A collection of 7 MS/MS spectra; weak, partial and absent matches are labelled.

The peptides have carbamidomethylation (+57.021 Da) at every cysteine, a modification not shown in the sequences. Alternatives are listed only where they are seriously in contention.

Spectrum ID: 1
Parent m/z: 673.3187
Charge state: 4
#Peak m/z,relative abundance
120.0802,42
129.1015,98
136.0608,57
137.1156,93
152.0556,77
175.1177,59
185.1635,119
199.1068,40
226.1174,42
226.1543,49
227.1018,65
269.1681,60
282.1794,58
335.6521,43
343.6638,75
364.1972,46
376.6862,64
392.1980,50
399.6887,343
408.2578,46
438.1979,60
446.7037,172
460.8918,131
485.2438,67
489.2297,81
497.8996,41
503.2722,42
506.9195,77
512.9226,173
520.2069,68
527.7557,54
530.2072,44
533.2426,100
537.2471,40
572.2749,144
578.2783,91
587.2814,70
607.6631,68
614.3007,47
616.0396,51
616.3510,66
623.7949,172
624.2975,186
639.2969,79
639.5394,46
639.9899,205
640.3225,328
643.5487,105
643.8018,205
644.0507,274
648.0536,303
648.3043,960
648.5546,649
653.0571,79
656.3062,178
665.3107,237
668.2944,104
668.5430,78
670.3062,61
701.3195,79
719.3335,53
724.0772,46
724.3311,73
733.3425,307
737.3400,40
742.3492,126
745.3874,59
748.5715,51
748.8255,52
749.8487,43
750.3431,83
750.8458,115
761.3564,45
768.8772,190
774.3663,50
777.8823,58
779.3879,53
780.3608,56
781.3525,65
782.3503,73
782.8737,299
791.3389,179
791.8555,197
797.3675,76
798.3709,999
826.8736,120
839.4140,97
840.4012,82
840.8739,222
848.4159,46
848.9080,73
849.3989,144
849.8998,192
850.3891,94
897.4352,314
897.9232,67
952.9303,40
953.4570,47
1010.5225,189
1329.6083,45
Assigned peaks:
* 269.1681 = y2
* 485.2438 = y4
* 572.2749 = y5
* 701.3195 = y6
* 798.3709 = y7
* 399.6887 = y7^2
* 897.4352 = y8
* 1010.5225 = y9
* 533.2426 = b4
* 670.3062 = b5
* 335.6521 = b5^2
* 392.1980 = b6^2
* 791.3389 = b14^2
* 840.8739 = b15^2
* 137.1156 = y1-H2O
* 780.3608 = y7-H2O
* 781.3525 = y7-NH3
* 953.4570 = b8-H3PO4
* 527.7557 = b9-H3PO4^2
* 578.2783 = b10-H3PO4^2
* 1329.6083 = b12-H3PO4
* 665.3107 = b12-H3PO4^2
* 742.3492 = b14-H3PO4^2
* 848.4159 = b16-H3PO4^2
* 530.2072 = PESSE internal
* 848.9080 = b16-H3PO4^2+i
* 849.3989 = b16-H3PO4^2+2i
* 849.8998 = b16-H3PO4^2+3i
Assignment: HR(+10)NDHLTS(ph)TTSSPGVIVPESSENK(+8) - very low, 35%; HR(+10)NDHLT(ph)STTSSPGVIVPESSENK(+8) - very low, 20%; HR(+10)NDHLTSTTSS(ph)PGVIVPESSENK(+8) - very low, 20%; HR(+10)NDHLTST(ph)TSSPGVIVPESSENK(+8) - very low, 10%
Same sequence; the site is what is uncertain.
Neutral mass: 2689.246 Da

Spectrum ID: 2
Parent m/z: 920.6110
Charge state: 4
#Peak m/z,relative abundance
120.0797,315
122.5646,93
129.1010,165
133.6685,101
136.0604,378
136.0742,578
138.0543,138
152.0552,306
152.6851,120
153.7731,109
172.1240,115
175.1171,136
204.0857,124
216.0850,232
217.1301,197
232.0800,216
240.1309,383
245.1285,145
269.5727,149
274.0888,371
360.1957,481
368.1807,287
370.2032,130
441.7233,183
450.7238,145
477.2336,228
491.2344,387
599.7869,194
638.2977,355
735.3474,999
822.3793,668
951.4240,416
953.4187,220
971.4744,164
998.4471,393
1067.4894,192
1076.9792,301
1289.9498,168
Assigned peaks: -
Assignment: none found
Neutral mass: 3678.415 Da

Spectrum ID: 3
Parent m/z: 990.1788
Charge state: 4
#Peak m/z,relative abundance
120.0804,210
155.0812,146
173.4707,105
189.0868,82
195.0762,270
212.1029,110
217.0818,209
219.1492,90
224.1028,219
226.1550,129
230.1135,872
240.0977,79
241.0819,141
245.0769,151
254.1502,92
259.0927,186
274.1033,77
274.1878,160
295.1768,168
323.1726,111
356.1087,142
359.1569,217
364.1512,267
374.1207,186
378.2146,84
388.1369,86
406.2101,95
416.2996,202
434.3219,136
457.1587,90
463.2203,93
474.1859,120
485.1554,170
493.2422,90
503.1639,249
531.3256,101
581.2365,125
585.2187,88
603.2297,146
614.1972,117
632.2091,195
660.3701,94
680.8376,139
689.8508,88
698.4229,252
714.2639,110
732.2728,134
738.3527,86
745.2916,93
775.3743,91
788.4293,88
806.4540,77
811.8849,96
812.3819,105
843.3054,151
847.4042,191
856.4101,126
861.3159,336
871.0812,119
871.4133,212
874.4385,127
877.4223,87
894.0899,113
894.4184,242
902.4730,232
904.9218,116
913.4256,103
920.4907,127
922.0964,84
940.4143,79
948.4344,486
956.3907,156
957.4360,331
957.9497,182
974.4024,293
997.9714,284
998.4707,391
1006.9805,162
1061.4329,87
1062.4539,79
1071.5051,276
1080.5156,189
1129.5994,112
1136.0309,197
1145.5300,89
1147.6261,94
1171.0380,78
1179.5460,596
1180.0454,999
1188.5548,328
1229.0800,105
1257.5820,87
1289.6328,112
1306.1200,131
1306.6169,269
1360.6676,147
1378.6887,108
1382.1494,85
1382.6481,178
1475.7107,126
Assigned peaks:
* 434.3219 = y3
* 806.4540 = y6
* 920.4907 = y7
* 1147.6261 = y9
* 1378.6887 = y11
* 689.8508 = y11^2
* 856.4101 = y14^2
* 230.1135 = b2
* 359.1569 = b3
* 474.1859 = b4
* 603.2297 = b5
* 732.2728 = b6
* 861.3159 = b7
* 974.4024 = b8
* 1061.4329 = b9
* 1289.6328 = y10-H2O
* 1360.6676 = y11-H2O
* 680.8376 = y11-H2O^2
* 1475.7107 = y12-H2O
* 738.3527 = y12-H2O^2
* 811.8849 = y13-H2O^2
* 812.3819 = y13-NH3^2
* 847.4042 = y14-H2O^2
* 904.9218 = y15-H2O^2
* 948.4344 = y16-H3PO4^2
* 997.9714 = y17-H3PO4^2
* 1071.5051 = y18-H3PO4^2
* 1136.0309 = y19-H3PO4^2
* 1179.5460 = y20-H3PO4^2
* 1229.0800 = y21-H3PO4^2
* 1257.5820 = y22-H3PO4^2
* 1306.1200 = y23-H3PO4^2
* 212.1029 = b2-H2O
* 457.1587 = b4-NH3
* 585.2187 = b5-H2O
* 714.2639 = b6-H2O
* 843.3054 = b7-H2O
* 956.3907 = b8-H2O
* 155.0812 = PG internal
* 189.0868 = ST internal
* 217.0818 = SE internal
* 241.0819 = EE-H2O internal
* 245.0769 = ED internal
* 254.1502 = PGV internal
* 259.0927 = EE internal
* 356.1087 = EDE-H2O internal
* 364.1512 = SEF internal
* 374.1207 = EDE internal
* 388.1369 = EEE internal
* 463.2203 = VSEF internal
* 503.1639 = EDEE internal
* 120.0804 = imm. F
* 998.4707 = y17-H3PO4^2+i
* 1062.4539 = b9+i
* 1180.0454 = y20-H3PO4^2+i
* 1306.6169 = y23-H3PO4^2+i
Assignment: TQEDEEEISTSPGVSEFVS(ph)DAFDACNLNQEDLR(+10)K(+8) - moderate, 80%; TQEDEEEISTSPGVS(ph)EFVSDAFDACNLNQEDLR(+10)K(+8) - very low, 15%
Same sequence; the site is what is uncertain.
Neutral mass: 3956.686 Da

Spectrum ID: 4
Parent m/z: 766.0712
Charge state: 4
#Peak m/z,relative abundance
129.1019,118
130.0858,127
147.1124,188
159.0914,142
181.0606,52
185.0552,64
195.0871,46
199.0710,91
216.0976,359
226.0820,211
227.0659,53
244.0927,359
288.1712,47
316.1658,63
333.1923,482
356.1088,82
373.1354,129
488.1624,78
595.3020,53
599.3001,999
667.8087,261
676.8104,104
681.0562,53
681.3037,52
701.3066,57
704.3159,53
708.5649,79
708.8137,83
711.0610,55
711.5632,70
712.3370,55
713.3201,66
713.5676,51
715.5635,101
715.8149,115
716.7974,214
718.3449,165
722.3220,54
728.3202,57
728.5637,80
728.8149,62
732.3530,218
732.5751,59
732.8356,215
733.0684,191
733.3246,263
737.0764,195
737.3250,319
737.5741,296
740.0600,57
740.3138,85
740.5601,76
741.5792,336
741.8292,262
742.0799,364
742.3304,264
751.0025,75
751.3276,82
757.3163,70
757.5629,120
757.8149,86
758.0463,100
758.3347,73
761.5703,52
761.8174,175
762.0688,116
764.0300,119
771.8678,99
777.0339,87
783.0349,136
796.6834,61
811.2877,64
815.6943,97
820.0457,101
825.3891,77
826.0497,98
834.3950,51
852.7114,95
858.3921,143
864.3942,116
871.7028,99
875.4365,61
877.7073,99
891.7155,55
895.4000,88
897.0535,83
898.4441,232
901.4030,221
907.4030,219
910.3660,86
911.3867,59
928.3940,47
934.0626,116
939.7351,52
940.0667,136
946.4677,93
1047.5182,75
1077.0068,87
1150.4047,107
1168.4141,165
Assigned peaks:
* 147.1124 = y1
* 333.1923 = y2
* 875.4365 = y6
* 946.4677 = y7
* 316.1658 = y7^3
* 1047.5182 = y8
* 595.3020 = y10^2
* 771.8678 = y13^2
* 898.4441 = y15^2
* 599.3001 = y15^3
* 751.0025 = y19^3
* 796.6834 = y20^3
* 815.6943 = y21^3
* 897.0535 = y23^3
* 940.0667 = y24^3
* 244.0927 = b2
* 373.1354 = b3
* 488.1624 = b4
* 811.2877 = b7
* 910.3660 = b24^3
* 129.1019 = y1-H2O
* 130.0858 = y1-NH3
* 1077.0068 = y19-H3PO4^2
* 226.0820 = b2-H2O
* 227.0659 = b2-NH3
* 356.1088 = b3-NH3
* 1168.4141 = b11-H3PO4
* 216.0976 = a2
* 741.5792 = prec-H3PO4^4
* 761.5703 = prec-H2O^4
* 761.8174 = prec-NH3^4
* 195.0871 = GH internal
* 159.0914 = imm. W
* 741.8292 = prec-H3PO4^4+i
* 742.0799 = prec-H3PO4^4+2i
* 742.3304 = prec-H3PO4^4+3i
* 751.3276 = y19^3+i
* 762.0688 = prec-NH3^4+i
Assignment: NEEDEGHSNSS(ph)PRHSEAATAQREEWK - moderate, 70%; NEEDEGHS(ph)NSSPRHSEAATAQREEWK - very low, 15%; NEEDEGHSNS(ph)SPRHSEAATAQREEWK - very low, 10%
Same sequence; the site is what is uncertain.
Neutral mass: 3060.256 Da

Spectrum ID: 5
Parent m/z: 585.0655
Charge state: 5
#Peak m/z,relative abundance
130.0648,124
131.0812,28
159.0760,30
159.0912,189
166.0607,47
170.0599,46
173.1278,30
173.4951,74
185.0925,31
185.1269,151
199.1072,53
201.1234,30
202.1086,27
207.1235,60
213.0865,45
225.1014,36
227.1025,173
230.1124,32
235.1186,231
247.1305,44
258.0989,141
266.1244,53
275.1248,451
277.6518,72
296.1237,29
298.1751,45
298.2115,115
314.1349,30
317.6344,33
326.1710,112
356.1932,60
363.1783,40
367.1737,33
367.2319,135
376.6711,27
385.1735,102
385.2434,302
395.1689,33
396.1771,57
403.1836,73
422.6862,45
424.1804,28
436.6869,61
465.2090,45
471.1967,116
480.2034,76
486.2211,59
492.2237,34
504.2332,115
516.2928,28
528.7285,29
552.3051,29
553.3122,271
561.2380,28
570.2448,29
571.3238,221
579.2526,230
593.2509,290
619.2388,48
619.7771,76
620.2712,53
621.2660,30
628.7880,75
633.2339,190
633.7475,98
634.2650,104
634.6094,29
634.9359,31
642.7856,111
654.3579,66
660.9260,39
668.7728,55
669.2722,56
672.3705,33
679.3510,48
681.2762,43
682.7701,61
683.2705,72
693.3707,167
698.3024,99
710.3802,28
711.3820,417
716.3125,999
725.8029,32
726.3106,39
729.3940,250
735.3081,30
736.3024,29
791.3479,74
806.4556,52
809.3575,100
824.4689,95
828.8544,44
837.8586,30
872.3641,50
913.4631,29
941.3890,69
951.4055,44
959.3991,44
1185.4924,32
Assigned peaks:
* 185.1269 = y1
* 298.2115 = y2
* 465.2090 = y3
* 376.6711 = y5^2
* 809.3575 = y6
* 275.1248 = b2
* 403.1836 = b3
* 504.2332 = b4
* 716.3125 = b6
* 725.8029 = b12^2
* 837.8586 = b14^2
* 634.2650 = b16^3
* 367.2319 = y3-H3PO4
* 553.3122 = y4-H3PO4
* 317.6344 = y4-NH3^2
* 654.3579 = y5-H3PO4
* 735.3081 = y5-NH3
* 711.3820 = y6-H3PO4
* 791.3479 = y6-H2O
* 356.1932 = y6-H3PO4^2
* 396.1771 = y6-H2O^2
* 824.4689 = y7-H3PO4
* 385.1735 = b3-H2O
* 486.2211 = b4-H2O
* 698.3024 = b6-H2O
* 828.8544 = b14-H2O^2
* 247.1305 = a2
* 131.0812 = GT-CO internal
* 159.0760 = GT internal
* 185.0925 = SP internal
* 199.1072 = TP internal
* 207.1235 = PH-CO internal
* 213.0865 = PD internal
* 225.1014 = HS internal
* 227.1025 = PE internal
* 230.1124 = QT internal
* 235.1186 = PH internal
* 266.1244 = HQ internal
* 296.1237 = TPD-H2O internal
* 314.1349 = TPD internal
* 326.1710 = PEV internal
* 363.1783 = PHQ internal
* 367.1737 = HQT internal
* 395.1689 = HQE internal
* 492.2237 = PHQE internal
* 621.2660 = PHQEE internal
* 159.0912 = imm. W
* 634.6094 = b16^3+i
* 634.9359 = b16^3+2i
* 726.3106 = b12^2+i
* 736.3024 = y5-NH3+i
Assignment: HHQTPDPHQEENHSPEVIGTWS(ph)LR(+10) - high, 90%; HHQTPDPHQEENHSPEVIGT(ph)WSLR(+10) - very low, 5%
Same sequence; the site is what is uncertain.
Theoretical neutral mass: 2920.2918 Da
Matched intensity: 57%
Bonds covered: 12 of 23
Neutral mass: 2920.291 Da

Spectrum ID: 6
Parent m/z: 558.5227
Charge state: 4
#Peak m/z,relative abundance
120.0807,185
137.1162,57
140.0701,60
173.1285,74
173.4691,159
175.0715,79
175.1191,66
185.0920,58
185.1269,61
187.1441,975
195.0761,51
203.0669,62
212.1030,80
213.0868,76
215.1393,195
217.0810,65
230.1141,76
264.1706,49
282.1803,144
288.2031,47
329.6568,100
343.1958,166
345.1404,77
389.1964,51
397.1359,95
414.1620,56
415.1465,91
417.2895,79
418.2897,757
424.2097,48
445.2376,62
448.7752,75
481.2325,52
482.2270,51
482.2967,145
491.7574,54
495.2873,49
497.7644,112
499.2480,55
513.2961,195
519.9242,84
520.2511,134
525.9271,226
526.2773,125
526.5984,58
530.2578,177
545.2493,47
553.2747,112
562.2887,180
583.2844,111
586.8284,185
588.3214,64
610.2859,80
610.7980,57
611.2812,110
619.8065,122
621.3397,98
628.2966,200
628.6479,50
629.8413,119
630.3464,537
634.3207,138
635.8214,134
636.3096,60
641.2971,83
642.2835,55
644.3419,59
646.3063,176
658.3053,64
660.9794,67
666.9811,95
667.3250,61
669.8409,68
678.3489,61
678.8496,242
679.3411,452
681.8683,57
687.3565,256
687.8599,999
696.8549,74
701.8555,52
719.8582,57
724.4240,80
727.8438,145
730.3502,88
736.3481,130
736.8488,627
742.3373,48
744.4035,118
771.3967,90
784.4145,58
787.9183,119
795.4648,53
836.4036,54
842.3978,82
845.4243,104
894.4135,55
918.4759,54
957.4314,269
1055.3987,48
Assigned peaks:
* 418.2897 = y3
* 497.7644 = y7^2
* 562.2887 = y8^2
* 635.8214 = y9^2
* 424.2097 = y9^3
* 679.3411 = y10^2
* 736.8488 = y11^2
* 894.4135 = y14^2
* 215.1393 = b2
* 343.1958 = b3
* 646.3063 = b6
* 137.1162 = y1-H2O
* 448.7752 = y7-H3PO4^2
* 513.2961 = y8-H3PO4^2
* 553.2747 = y8-H2O^2
* 586.8284 = y9-H3PO4^2
* 630.3464 = y10-H3PO4^2
* 687.8599 = y11-H3PO4^2
* 727.8438 = y11-H2O^2
* 744.4035 = y12-H3PO4^2
* 787.9183 = y13-H3PO4^2
* 845.4243 = y14-H3PO4^2
* 628.2966 = b6-H2O
* 187.1441 = a2
* 175.0715 = DS-CO internal
* 203.0669 = DS internal
* 212.1030 = QT-H2O internal
* 217.0810 = TD internal
* 230.1141 = QT internal
* 264.1706 = PR(+10) internal
* 345.1404 = QTD internal
* 120.0807 = imm. F
Assignment: TLQTDSIDSFETQR(+10)T(ph)PR(+10)K(+8) - high, 90%; TLQTDSIDSFET(ph)QR(+10)TPR(+10)K(+8) - very low, 10%
Same sequence; the site is what is uncertain.
Theoretical neutral mass: 2230.0625 Da
Matched intensity: 55%
Bonds covered: 10 of 17
Neutral mass: 2230.062 Da

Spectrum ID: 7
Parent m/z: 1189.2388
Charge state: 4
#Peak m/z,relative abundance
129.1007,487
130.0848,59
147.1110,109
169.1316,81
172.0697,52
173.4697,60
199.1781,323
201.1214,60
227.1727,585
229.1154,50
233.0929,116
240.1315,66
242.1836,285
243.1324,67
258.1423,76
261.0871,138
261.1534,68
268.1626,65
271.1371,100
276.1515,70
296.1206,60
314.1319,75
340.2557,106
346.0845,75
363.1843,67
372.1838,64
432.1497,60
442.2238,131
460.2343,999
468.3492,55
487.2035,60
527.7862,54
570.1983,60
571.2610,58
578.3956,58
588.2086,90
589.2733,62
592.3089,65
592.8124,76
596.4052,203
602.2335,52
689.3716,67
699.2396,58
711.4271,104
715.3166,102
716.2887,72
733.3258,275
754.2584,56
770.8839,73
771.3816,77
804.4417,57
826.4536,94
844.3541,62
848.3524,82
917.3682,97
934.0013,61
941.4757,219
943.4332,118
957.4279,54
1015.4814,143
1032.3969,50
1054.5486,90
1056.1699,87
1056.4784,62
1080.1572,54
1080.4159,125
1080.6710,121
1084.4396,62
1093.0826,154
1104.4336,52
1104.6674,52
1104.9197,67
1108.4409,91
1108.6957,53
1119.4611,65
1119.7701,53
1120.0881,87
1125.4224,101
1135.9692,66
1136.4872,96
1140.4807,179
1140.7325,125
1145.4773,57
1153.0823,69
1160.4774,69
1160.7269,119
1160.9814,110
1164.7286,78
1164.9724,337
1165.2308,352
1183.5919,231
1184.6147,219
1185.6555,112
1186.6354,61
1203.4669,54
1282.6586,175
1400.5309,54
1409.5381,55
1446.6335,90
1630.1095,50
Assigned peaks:
* 147.1110 = y1
* 276.1515 = y2
* 363.1843 = y3
* 460.2343 = y4
* 589.2733 = y5
* 733.3258 = y7
* 848.3524 = y8
* 227.1727 = b2
* 340.2557 = b3
* 468.3492 = b4
* 596.4052 = b5
* 711.4271 = b6
* 826.4536 = b7
* 941.4757 = b8
* 527.7862 = b9^2
* 1183.5919 = b10
* 592.3089 = b10^2
* 1282.6586 = b11
* 129.1007 = y1-H2O
* 130.0848 = y1-NH3
* 258.1423 = y2-H2O
* 442.2238 = y4-H2O
* 571.2610 = y5-H2O
* 715.3166 = y7-H2O
* 917.3682 = y9-H3PO4
* 1032.3969 = y10-H3PO4
* 1203.4669 = y12-H3PO4
* 602.2335 = y12-H3PO4^2
* 754.2584 = y14-H3PO4^2
* 578.3956 = b5-H2O
* 199.1781 = a2
* 1164.7286 = prec-H3PO4^4
* 172.0697 = GN internal
* 201.1214 = DL-CO internal
* 229.1154 = DL internal
* 242.1836 = IK internal
* 243.1324 = LE internal
* 261.1534 = IF internal
* 268.1626 = VPA internal
* 296.1206 = SEP-H2O internal
* 314.1319 = SEP internal
* 346.0845 = DDD internal
* 372.1838 = KQD internal
* 487.2035 = KQDD internal
* 592.8124 = b10^2+i
* 1164.9724 = prec-H3PO4^4+i
* 1165.2308 = prec-H3PO4^4+2i
* 1184.6147 = b10+i
Assignment: LLIKQDDDLEVPAYEDIFRDEEEDEEHS(ph)GNDS(ph)DGSEPSEK - high, 95%
Theoretical neutral mass: 4752.9277 Da
Matched intensity: 63%
Bonds covered: 17 of 39
Neutral mass: 4752.926 Da

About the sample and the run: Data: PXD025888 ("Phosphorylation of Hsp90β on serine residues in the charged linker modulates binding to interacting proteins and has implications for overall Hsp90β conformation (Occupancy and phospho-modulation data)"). The biological material was derived from Homo sapiens. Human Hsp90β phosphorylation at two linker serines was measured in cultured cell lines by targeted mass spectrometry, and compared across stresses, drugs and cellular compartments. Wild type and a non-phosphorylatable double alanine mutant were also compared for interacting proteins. Spectra were acquired on Orbitrap Fusion.